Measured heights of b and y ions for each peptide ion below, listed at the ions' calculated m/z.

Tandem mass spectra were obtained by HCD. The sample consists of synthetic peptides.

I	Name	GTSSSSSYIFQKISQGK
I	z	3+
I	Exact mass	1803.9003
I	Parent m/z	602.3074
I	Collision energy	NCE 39
147.113 24.3 [y1]
159.076 50.5 [b2]
204.134 57.7 [y2]
332.193 14.5 [y3]
419.225 100.0 [y4]
468.269 19.7 [y8++]
524.811 10.2 [y9++]
532.309 64.6 [y5]
606.343 9.9 [y10++]
649.859 13.4 [y11++]
660.404 64.3 [y6]
693.375 10.3 [y12++]
736.891 7.5 [y13++]
780.407 5.9 [y14++]
788.462 28.5 [y7]
823.923 2.4 [y15++]
935.531 91.3 [y8]
1048.615 23.8 [y9]
1211.678 9.5 [y10]
1298.710 6.4 [y11]

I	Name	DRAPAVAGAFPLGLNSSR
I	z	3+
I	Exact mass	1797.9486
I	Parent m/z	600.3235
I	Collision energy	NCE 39
175.119 11.9 [y1]
256.135 0.6 [b5++]
262.151 3.3 [y2]
272.135 3.2 [b2]
305.669 2.5 [b6++]
341.188 14.3 [b7++]
343.172 4.2 [b3]
349.183 4.3 [y3]
369.698 9.9 [b8++]
373.711 0.7 [y7++]
405.217 2.1 [b9++]
422.238 15.2 [y8++]
463.226 9.8 [y4]
495.772 1.3 [y9++]
511.262 16.7 [b5]
576.310 8.3 [y5]
610.331 27.1 [b6]
612.330 1.2 [b13++]
633.331 65.2 [y6]
681.368 5.6 [b7]
738.389 47.0 [b8]
746.416 36.3 [y7]
809.426 53.8 [b9]
842.468 1.0 [y17++]
843.468 100.0 [y8]
956.495 13.8 [b10]
990.537 7.6 [y9]
1061.574 0.6 [y10]
1118.595 2.4 [y11]
1189.632 1.0 [y12]

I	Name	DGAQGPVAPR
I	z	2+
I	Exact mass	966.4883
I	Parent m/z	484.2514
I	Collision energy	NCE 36
173.056 39.0 [b2]
175.119 5.8 [y1]
244.093 18.4 [b3]
270.169 5.7 [y5++]
272.172 19.8 [y2]
298.679 0.5 [y6++]
343.209 22.7 [y3]
372.151 0.9 [b4]
429.173 1.8 [b5]
442.277 6.7 [y4]
539.330 48.1 [y5]
596.352 100.0 [y6]
724.410 21.9 [y7]
795.447 2.0 [y8]

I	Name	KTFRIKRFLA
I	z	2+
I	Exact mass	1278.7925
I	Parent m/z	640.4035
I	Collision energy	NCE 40
203.139 39.8 [y2]
230.150 22.6 [b2]
452.298 19.1 [y7++]
465.803 96.2 [b7++]
506.309 35.9 [y4]
525.832 57.2 [y8++]
533.319 48.3 [b4]
539.338 22.2 [b8++]
576.356 27.6 [y9++]
595.880 35.6 [b9++]
634.404 51.9 [y5]
646.404 22.5 [b5]
747.488 100.0 [y6]
774.498 42.8 [b6]

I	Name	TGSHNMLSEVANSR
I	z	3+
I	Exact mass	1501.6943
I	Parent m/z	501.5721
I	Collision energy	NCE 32
159.076 2.4 [b2]
175.119 10.0 [y1]
224.119 1.5 [y4++]
249.109 2.0 [b5++]
262.151 5.4 [y2]
273.653 4.0 [y5++]
314.629 3.8 [b6++]
371.171 2.1 [b7++]
376.194 27.8 [y3]
383.167 4.0 [b4]
414.687 3.0 [b8++]
447.231 100.0 [y4]
479.208 4.4 [b9++]
497.210 12.4 [b5]
546.299 62.0 [y5]
628.251 36.0 [b6]
675.342 26.5 [y6]
701.331 0.7 [y13++]
741.335 16.3 [b7]
762.374 52.3 [y7]
828.367 6.6 [b8]
875.458 2.9 [y8]
957.409 16.8 [b9]
1120.542 0.9 [y10]

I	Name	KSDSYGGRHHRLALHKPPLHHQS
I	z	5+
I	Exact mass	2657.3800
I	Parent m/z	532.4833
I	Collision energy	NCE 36
106.050 11.1 [y1]
216.134 2.2 [b2]
234.108 12.1 [y2]
331.161 2.9 [b3]
359.685 12.6 [y6++]
371.167 16.2 [y3]
408.212 100.0 [y7++]
472.259 4.7 [y8++]
508.226 6.0 [y4]
526.946 2.1 [b14+++]
572.633 79.0 [b15+++]
603.336 12.6 [y15+++]
615.331 56.0 [b16+++]
621.310 4.2 [y5]
647.682 2.9 [b17+++]
693.384 7.0 [y18+++]
718.363 27.7 [y6]
763.414 5.1 [b20+++]
789.916 3.6 [b14++]
815.416 47.6 [y7]
858.445 47.6 [b15++]

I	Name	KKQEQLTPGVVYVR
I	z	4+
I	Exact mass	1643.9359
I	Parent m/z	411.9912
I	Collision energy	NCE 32
129.102 8.2 [b2++]
175.119 25.3 [y1]
219.129 3.4 [y3++]
257.197 0.9 [b2]
268.663 3.1 [y4++]
274.187 23.6 [y2]
428.748 5.1 [b7++]
437.251 100.0 [y3]
477.274 2.3 [b8++]
505.785 12.6 [b9++]
506.288 5.7 [y13+++]
514.298 0.8 [b4]
536.319 47.0 [y4]
555.319 3.9 [b10++]
635.388 2.2 [y5]
692.409 2.7 [y6]
755.441 2.6 [b6]
856.489 10.8 [b7]
1010.563 7.2 [b9]

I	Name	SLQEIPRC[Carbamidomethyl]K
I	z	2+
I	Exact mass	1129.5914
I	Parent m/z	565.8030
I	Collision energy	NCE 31
147.113 28.7 [y1]
201.123 22.5 [b2]
280.652 2.6 [y4++]
329.182 13.3 [b3]
458.225 29.2 [b4]
463.245 2.9 [y3]
465.745 29.4 [y7++]
522.287 9.0 [y8++]
560.297 100.0 [y4]
571.309 2.7 [b5]
673.381 37.2 [y5]
802.424 64.8 [y6]
930.483 50.1 [y7]

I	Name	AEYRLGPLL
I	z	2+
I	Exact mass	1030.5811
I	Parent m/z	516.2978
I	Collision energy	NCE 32
132.102 57.1 [y1]
201.087 23.3 [b2]
245.186 10.7 [y2]
342.239 11.5 [y3]
345.682 7.4 [b6++]
394.208 26.7 [b7++]
399.260 7.5 [y4]
520.251 19.7 [b4]
633.336 11.4 [b5]
668.445 13.3 [y6]
690.357 78.5 [b6]
787.410 7.4 [b7]
831.509 100.0 [y7]
900.494 60.1 [b8]
960.551 8.8 [y8]

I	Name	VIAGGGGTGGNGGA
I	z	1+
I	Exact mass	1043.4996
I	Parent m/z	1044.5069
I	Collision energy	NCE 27
432.184 24.4 [y6]
533.231 41.1 [y7]
590.253 29.3 [y8]
613.330 44.5 [b8]
647.274 37.8 [y9]
704.296 29.4 [y10]
727.373 28.7 [b10]
761.317 67.2 [y11]
832.354 100.0 [y12]
841.416 39.2 [b11]

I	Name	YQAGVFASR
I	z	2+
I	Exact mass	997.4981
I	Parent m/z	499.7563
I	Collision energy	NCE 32
175.119 4.1 [y1]
240.632 0.3 [y4++]
262.151 2.2 [y2]
292.129 27.7 [b2]
333.188 4.9 [y3]
363.166 4.1 [b3]
420.188 0.9 [b4]
480.257 19.4 [y4]
519.256 0.2 [b5]
579.325 4.3 [y5]
636.346 31.1 [y6]
707.383 100.0 [y7]
835.442 5.8 [y8]

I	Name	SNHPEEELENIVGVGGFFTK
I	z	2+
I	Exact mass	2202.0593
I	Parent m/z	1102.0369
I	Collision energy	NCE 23
248.160 4.4 [y2]
339.141 81.8 [b3]
395.229 12.3 [y3]
542.297 3.6 [y4]
565.237 9.8 [b5]
599.319 9.9 [y5]
656.340 89.6 [y6]
694.279 10.3 [b6]
755.401 5.3 [y14++]
755.409 5.3 [y7]
812.430 66.4 [y8]
823.322 17.7 [b7]
911.499 37.5 [y9]
932.970 41.8 [y17++]
936.406 14.9 [b8]
978.460 3.5 [b18++]
1001.499 100.0 [y18++]
1024.583 13.0 [y10]
1028.984 12.3 [b19++]
1058.521 4.4 [y19++]
1065.448 20.6 [b9]
1138.625 21.8 [y11]
1179.491 11.3 [b10]
1267.668 11.1 [y12]
1292.575 28.5 [b11]
1380.752 4.6 [y13]
1391.644 39.4 [b12]
1547.734 29.7 [b14]
1864.933 15.9 [y17]

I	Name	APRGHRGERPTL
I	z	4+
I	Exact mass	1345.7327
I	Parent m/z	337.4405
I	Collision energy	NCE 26
132.102 1.1 [y1]
233.150 0.2 [y2]
308.177 0.2 [y5++]
330.202 0.4 [y3]
339.853 0.8 [b9+++]
341.521 0.2 [y9+++]
372.204 0.7 [b10+++]
393.555 3.3 [y10+++]
405.887 4.8 [b11+++]
414.738 0.5 [y7++]
425.906 100.0 [y11+++]
483.267 0.6 [y8++]
486.303 0.3 [y4]
511.778 1.4 [y9++]
672.367 1.1 [y6]

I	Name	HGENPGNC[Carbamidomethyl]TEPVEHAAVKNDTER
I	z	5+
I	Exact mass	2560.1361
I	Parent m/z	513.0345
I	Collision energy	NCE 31
175.119 5.8 [y1]
195.088 6.6 [b2]
268.117 4.3 [b5++]
296.627 7.1 [b6++]
324.130 6.9 [b3]
353.649 3.2 [b7++]
381.691 2.7 [y6++]
405.209 9.6 [y3]
433.664 3.5 [b8++]
438.173 100.0 [b4]
489.251 47.1 [y13+++]
520.236 4.5 [y4]
532.266 8.1 [y14+++]
570.791 12.3 [y10++]
592.247 13.6 [b6]
619.292 9.1 [y16+++]
634.279 12.7 [y5]
635.313 17.7 [y11++]
684.847 7.4 [y12++]
706.290 7.7 [b7]
733.373 74.1 [y13++]
762.374 7.3 [y6]
797.895 11.1 [y14++]
848.418 16.1 [y15++]
861.442 5.8 [y7]
932.480 7.2 [y8]
1003.517 4.0 [y9]